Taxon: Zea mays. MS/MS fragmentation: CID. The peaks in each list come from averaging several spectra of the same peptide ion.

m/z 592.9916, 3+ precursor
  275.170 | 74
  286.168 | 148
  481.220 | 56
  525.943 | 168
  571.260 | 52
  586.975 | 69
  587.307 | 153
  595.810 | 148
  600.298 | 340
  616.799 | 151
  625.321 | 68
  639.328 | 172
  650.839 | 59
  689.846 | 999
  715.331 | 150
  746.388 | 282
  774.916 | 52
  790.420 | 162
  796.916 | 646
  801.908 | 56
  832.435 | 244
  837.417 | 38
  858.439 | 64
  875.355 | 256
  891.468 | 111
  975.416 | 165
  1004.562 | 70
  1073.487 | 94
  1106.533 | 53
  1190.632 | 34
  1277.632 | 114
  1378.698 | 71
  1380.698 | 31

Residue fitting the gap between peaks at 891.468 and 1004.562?
The observed gap, 113.094, agrees with the residue mass of leucine or isoleucine (L/I), 113.084.

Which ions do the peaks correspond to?
  275.170 y2
  790.420 y6
  891.468 y7
  1004.562 y8
  1190.632 y10
  595.810 y10++
  1277.632 y11
  639.328 y11++
  1378.698 y12
  689.846 y12++
  746.388 y13++
  796.916 y14++
  832.435 y15++
  286.168 b3
  586.975 prec-H2O+++
  587.307 prec-NH3+++

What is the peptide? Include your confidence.
1. LATITSGELTHQHLQK (0.99)

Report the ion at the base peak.
The signal at m/z 689.846 corresponds to y12++, namely the last 12 residues (TSGELTHQHLQK), charge 2+.

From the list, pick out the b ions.
b3.

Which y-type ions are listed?
y2, y6, y7, y8, y10, y11, y12, y13, y14 and y15.

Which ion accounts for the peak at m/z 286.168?
m/z 286.168 corresponds to b3, i.e. the first 3 residues (LAT), charge 1+.